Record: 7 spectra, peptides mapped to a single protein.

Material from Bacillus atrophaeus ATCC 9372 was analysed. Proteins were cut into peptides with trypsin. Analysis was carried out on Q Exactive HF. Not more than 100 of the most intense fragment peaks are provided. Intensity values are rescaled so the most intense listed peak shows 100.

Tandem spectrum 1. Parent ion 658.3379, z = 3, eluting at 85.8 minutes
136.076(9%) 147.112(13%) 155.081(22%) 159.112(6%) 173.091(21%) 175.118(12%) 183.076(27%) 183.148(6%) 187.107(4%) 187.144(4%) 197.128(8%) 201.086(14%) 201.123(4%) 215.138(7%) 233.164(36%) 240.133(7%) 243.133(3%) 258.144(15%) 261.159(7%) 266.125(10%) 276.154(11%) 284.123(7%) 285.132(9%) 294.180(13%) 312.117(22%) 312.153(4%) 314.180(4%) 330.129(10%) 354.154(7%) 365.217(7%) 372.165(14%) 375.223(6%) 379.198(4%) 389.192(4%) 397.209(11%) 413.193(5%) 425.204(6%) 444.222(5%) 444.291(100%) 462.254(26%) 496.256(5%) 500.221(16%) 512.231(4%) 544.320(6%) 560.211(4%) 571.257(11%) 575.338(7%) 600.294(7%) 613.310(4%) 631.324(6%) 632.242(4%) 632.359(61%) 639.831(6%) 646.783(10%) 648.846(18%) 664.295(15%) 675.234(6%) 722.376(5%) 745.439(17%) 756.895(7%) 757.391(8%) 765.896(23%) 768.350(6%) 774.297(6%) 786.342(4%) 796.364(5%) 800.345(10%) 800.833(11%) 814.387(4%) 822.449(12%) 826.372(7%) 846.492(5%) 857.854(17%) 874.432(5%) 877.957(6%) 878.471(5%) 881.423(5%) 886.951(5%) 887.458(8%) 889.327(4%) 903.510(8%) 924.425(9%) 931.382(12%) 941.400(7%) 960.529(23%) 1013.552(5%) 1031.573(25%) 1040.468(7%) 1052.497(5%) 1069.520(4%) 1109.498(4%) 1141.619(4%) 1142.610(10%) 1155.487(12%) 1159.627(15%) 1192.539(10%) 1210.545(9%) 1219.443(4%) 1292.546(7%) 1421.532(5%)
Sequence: EAEISFHQAGGTIGISVEK
Probability correct: 99%
Fragment ions:
  147.112 y1
  159.112 internal-SV-CO
  173.091 a2
  183.076 b2-H2O
  187.107 internal-SV
  187.144 internal-TI-CO
  197.128 internal-TI-H2O
  201.086 b2
  201.123 internal-IS
  215.138 internal-TI
  243.133 internal-EI
  258.144 y2-H2O
  266.125 internal-HQ
  276.154 y2
  285.132 internal-FH
  312.117 b3-H2O
  330.129 b3
  354.154 internal-SFH-H2O
  372.165 internal-SFH
  375.223 y3
  413.193 internal-FHQ
  425.204 b4-H2O
  462.254 y4
  500.221 internal-SFHQ
  512.231 b5-H2O
  575.338 y5
  632.359 y6
  648.846 y13++
  722.376 y14++
  745.439 y7
  756.895 y15-H2O++
  757.391 y15-NH3++
  765.896 y15++
  796.364 b7-H2O
  846.492 y8
  877.957 y17-H2O++
  886.951 y17++
  887.458 y17++ iso1
  903.510 y9
  924.425 b8-H2O
  960.529 y10
  1013.552 y11-H2O
  1031.573 y11
  1109.498 b11-H2O
  1141.619 y12-H2O
  1142.610 y12-NH3
  1159.627 y12
  1210.545 b12-H2O

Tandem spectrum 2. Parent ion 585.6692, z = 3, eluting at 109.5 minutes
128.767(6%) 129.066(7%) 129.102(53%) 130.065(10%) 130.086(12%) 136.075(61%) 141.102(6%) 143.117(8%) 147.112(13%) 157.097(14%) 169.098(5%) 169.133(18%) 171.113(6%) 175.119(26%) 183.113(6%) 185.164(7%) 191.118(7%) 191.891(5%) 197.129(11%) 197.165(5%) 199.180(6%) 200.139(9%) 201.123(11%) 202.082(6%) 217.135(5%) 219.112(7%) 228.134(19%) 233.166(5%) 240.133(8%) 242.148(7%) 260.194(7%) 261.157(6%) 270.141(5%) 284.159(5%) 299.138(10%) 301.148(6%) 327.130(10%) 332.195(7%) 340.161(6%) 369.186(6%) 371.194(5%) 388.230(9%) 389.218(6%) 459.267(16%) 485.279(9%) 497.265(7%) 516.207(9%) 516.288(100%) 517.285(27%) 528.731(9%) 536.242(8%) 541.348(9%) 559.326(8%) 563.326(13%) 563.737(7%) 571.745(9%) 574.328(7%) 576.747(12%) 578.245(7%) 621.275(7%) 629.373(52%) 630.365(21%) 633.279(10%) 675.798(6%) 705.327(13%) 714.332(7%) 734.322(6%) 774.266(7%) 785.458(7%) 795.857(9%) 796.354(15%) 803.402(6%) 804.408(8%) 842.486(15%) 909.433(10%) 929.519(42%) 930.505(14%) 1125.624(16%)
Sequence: GVAFLAAPVSGGVIGAVNR
Probability correct: 99%
Fragment ions:
  129.066 internal-GA
  129.102 a2
  141.102 internal-AP-CO
  143.117 internal-VA-CO
  157.097 b2
  169.098 internal-AP
  169.133 internal-PV-CO
  171.113 internal-VA
  175.119 y1
  191.118 internal-AF-CO
  197.129 internal-PV
  200.139 a3
  202.082 internal-SGG
  219.112 internal-AF
  228.134 b3
  233.166 internal-FL-CO
  240.133 internal-AAP
  242.148 internal-IGA
  261.157 internal-FL
  284.159 internal-PVS
  301.148 internal-VSGG
  332.195 internal-AFL
  388.230 y3
  459.267 y4
  516.288 y5
  559.326 b6
  563.326 y12++
  629.373 y6
  630.365 b7
  785.458 y8
  842.486 y9
  929.519 y10
  1125.624 y12

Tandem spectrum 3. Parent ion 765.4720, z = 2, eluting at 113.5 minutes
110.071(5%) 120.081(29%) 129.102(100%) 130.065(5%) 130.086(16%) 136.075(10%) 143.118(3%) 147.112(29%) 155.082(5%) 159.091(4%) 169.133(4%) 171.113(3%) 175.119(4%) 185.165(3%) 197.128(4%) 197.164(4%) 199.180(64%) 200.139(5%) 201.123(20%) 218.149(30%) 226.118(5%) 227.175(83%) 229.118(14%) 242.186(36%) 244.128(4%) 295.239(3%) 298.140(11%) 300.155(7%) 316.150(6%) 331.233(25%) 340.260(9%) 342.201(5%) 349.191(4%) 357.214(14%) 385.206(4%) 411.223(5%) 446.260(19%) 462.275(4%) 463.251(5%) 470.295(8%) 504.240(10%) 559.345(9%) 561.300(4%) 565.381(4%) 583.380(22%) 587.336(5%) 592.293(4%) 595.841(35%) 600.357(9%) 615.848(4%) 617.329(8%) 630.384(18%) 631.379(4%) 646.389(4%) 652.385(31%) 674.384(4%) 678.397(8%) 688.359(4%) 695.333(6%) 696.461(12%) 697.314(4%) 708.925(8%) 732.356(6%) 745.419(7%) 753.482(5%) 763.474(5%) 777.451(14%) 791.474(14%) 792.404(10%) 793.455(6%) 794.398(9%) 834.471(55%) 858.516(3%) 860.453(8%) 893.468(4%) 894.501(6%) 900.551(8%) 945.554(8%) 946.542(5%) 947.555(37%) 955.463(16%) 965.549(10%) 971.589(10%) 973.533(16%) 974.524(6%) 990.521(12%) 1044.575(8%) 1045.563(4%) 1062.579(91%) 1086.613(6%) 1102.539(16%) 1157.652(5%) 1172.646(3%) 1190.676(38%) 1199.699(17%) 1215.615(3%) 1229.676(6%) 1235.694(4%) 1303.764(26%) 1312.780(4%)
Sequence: LLLKDLGFALDLAK
Probability correct: 99%
Fragment ions:
  120.081 immonium F
  129.102 y1-H2O
  130.086 y1-NH3
  143.118 internal-LG-CO
  147.112 y1
  171.113 internal-LG
  199.180 a2
  200.139 y2-H2O
  201.123 y2-NH3
  218.149 y2
  227.175 b2
  229.118 internal-DL
  242.186 internal-LK
  244.128 internal-KD
  300.155 internal-ALD
  331.233 y3
  340.260 b3
  342.201 internal-LDL
  357.214 internal-LKD
  446.260 y4
  470.295 internal-LLKD
  559.345 y5
  583.380 b5
  595.841 y11++
  600.357 b11++
  630.384 y6
  652.385 y12++
  696.461 b6
  708.925 y13++
  753.482 b7
  777.451 y7
  834.471 y8
  900.551 b8
  947.555 y9
  971.589 b9
  1044.575 y10-H2O
  1045.563 y10-NH3
  1062.579 y10
  1190.676 y11
  1199.699 b11
  1303.764 y12
  1312.780 b12
Likely co-fragmented peptide: KGEHIIIPGIGGGVATFALLMAK [z=3] - y3 349.191, y4 462.275, b6 678.397, b7 791.474, b9 945.554, y9 965.549

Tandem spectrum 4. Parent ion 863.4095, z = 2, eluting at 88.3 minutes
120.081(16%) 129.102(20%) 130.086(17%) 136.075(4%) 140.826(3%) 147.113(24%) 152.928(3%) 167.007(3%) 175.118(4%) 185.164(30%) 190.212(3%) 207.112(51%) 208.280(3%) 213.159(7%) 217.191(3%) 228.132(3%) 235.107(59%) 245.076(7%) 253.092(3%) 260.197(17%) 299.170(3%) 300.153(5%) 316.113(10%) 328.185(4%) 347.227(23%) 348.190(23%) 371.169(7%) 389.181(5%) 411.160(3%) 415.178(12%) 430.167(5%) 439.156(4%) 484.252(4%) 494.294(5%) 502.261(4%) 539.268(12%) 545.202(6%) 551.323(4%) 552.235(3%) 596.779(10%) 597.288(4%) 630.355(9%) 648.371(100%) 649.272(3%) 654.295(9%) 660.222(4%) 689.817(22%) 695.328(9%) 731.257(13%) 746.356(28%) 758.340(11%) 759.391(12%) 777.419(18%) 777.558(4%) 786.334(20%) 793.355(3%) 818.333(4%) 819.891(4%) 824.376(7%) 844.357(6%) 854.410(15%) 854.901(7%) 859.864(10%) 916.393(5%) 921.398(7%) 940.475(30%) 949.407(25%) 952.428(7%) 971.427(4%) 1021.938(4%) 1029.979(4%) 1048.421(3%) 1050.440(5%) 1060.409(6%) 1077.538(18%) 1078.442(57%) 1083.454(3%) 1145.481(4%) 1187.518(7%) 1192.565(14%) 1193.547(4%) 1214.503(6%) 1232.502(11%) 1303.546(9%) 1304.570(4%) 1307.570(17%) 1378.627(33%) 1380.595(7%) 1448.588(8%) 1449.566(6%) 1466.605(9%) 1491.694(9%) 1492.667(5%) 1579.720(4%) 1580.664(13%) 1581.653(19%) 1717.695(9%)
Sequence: SFIADDHYEPGFSLK
Probability correct: 99%
Fragment ions:
  120.081 immonium F
  129.102 y1-H2O
  130.086 y1-NH3
  136.075 immonium Y
  147.113 y1
  207.112 a2
  235.107 b2
  253.092 internal-DH
  260.197 y2
  300.153 internal-IAD
  347.227 y3
  348.190 b3
  389.181 internal-PGFS
  415.178 internal-IADD
  439.156 internal-ADDH
  494.294 y4
  502.261 internal-PGFSL
  539.268 y9++
  551.323 y5
  596.779 y10++
  630.355 y6-H2O
  648.371 y6
  649.272 b6
  654.295 y11++
  689.817 y12++
  746.356 y13++
  758.340 a7
  759.391 y7-H2O
  777.419 y7
  786.334 b7
  819.891 y14++
  854.410 precursor-H2O++
  854.901 precursor-NH3++
  940.475 y8
  949.407 b8
  1077.538 y9
  1078.442 b9
  1192.565 y10
  1214.503 b11-H2O
  1232.502 b11
  1307.570 y11
  1378.627 y12
  1448.588 b13-H2O
  1466.605 b13
  1491.694 y13
  1579.720 b14
Likely co-fragmented peptide: IVDEAVQIHGGYGYMQEYEVER [z=3] - y1 175.118, b2 213.159, b3 328.185, y6 824.376, y7 952.428, y13 1580.664

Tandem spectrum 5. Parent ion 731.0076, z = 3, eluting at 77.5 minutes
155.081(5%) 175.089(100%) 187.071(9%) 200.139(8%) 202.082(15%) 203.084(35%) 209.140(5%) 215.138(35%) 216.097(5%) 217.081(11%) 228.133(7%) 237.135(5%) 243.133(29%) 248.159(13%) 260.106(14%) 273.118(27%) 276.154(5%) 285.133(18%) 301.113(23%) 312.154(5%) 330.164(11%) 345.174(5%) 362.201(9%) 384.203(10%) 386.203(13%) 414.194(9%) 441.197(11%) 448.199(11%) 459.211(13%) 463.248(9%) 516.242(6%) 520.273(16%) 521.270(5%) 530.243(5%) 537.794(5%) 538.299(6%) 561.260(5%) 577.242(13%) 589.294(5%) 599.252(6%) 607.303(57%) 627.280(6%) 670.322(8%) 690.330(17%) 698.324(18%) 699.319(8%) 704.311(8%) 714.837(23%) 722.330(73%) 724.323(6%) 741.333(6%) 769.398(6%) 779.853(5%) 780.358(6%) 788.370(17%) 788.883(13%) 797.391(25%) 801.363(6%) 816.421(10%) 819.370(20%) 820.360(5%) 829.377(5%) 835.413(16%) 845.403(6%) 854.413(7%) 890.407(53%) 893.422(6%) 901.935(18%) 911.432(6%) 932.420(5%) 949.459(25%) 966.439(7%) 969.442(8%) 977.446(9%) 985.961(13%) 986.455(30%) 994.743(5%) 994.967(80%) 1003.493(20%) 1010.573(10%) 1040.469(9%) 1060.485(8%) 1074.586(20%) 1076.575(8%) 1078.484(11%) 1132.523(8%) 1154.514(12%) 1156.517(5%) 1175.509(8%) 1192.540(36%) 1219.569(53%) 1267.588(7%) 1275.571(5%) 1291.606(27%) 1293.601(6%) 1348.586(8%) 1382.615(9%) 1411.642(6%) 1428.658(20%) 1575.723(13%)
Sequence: AMGENIFHVNENIDSGTNTK
Probability correct: 99%
Fragment ions:
  175.089 a2
  187.071 internal-GE
  200.139 internal-NI-CO
  203.084 b2
  209.140 internal-HV-CO
  216.097 internal-TN
  228.133 internal-NI
  237.135 internal-HV
  248.159 y2
  260.106 b3
  273.118 internal-GTN
  285.133 internal-FH
  301.113 internal-GEN
  345.174 y3-NH3
  362.201 y3
  384.203 internal-FHV
  414.194 internal-GENI
  463.248 y4
  520.273 y5
  589.294 y6-H2O
  599.252 b6-NH3
  607.303 y6
  704.311 y7-H2O
  714.837 y13++
  722.330 y7
  779.853 y14-NH3++
  780.358 y14-NH3++ iso1
  788.370 y14++
  835.413 y8
  893.422 y16-NH3++
  901.935 y16++
  932.420 y9-NH3
  949.459 y9
  985.961 y18-H2O++
  986.455 y18-NH3++
  994.967 y18++
  1060.485 y19++
  1175.509 y11-NH3
  1192.540 y11
  1291.606 y12
  1411.642 y13-NH3
  1428.658 y13
  1575.723 y14

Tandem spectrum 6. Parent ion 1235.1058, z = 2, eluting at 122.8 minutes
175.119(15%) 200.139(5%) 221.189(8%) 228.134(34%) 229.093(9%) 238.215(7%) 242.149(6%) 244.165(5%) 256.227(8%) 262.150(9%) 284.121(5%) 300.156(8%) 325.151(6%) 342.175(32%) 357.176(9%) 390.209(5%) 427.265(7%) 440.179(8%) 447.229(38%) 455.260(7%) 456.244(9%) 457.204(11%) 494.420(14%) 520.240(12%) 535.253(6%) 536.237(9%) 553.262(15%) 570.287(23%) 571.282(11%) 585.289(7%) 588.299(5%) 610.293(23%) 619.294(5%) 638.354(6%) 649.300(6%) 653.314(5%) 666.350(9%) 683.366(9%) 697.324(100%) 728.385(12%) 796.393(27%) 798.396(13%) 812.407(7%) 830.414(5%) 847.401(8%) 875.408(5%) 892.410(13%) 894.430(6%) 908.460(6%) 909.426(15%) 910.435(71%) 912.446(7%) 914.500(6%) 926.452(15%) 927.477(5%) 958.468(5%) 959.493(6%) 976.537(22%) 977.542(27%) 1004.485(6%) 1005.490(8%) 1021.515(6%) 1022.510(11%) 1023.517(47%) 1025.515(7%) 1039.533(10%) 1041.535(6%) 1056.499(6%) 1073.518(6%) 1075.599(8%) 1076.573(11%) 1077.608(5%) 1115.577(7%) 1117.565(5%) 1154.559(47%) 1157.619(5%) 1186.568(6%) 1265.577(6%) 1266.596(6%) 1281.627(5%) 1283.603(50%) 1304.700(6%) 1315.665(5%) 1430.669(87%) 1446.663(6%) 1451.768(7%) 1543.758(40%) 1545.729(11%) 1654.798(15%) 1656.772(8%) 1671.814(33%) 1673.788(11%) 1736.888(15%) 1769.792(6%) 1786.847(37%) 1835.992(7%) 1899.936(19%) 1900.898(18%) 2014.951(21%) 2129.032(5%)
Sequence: INNLDLDQLFEMLNVSYGQSR
Probability correct: 99%
Fragment ions:
  175.119 y1
  200.139 a2
  228.134 b2
  229.093 internal-NN
  242.149 internal-QL
  262.150 y2
  325.151 b3-NH3
  342.175 b3
  357.176 internal-LDQ
  390.209 y3
  427.265 a4
  447.229 y4
  455.260 b4
  456.244 internal-NLDL
  457.204 internal-NNLD
  553.262 b5-NH3
  570.287 b5
  610.293 y5
  666.350 b6-NH3
  683.366 b6
  697.324 y6
  796.393 y7
  798.396 b7
  909.426 b8-NH3
  910.435 y8
  926.452 b8
  1022.510 b9-NH3
  1023.517 y9
  1039.533 b9
  1154.559 y10
  1283.603 y11
  1430.669 y12
  1543.758 y13
  1654.798 y14-NH3
  1671.814 y14
  1786.847 y15
  1899.936 y16
  2014.951 y17

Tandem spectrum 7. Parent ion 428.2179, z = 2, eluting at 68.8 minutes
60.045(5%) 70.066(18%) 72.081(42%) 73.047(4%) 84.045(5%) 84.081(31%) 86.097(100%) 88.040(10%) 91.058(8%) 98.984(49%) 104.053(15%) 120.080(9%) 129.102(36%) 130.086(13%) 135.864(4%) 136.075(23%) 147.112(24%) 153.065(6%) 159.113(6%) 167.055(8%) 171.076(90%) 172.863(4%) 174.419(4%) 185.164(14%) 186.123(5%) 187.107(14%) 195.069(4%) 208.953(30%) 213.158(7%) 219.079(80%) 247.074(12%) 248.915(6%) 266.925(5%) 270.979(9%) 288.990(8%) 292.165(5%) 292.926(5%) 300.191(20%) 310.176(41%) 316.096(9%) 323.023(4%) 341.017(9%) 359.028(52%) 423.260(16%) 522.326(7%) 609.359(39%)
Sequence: DMSVLYK
Probability correct: 99%
Fragment ions:
  60.045 immonium S
  72.081 immonium V
  84.081 immonium K-NH3
  86.097 immonium L/I
  88.040 a1
  104.053 immonium M
  129.102 y1-H2O
  130.086 y1-NH3
  136.075 immonium Y
  147.112 y1
  159.113 internal-SV-CO
  185.164 internal-VL-CO
  187.107 internal-SV
  213.158 internal-VL
  219.079 a2
  247.074 b2
  292.165 y2-H2O
  300.191 internal-SVL
  310.176 y2
  316.096 b3-H2O
  423.260 y3
  522.326 y4
  609.359 y5

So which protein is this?
3-hydroxyisobutyrate dehydrogenase (BATR1942_02815, A0ABM5LUM6).

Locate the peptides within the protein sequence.
EAEISFHQAGGTIGISVEK (35-53), GVAFLAAPVSGGVIGAVNR (113-131), AMGENIFHVNENIDSGTNTK (153-172), INNLDLDQLFEMLNVSYGQSR (195-215), SFIADDHYEPGFSLK (223-237), LLLKDLGFALDLAK (238-251), DMSVLYK (279-285).

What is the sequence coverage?
115 of its 294 residues (39%).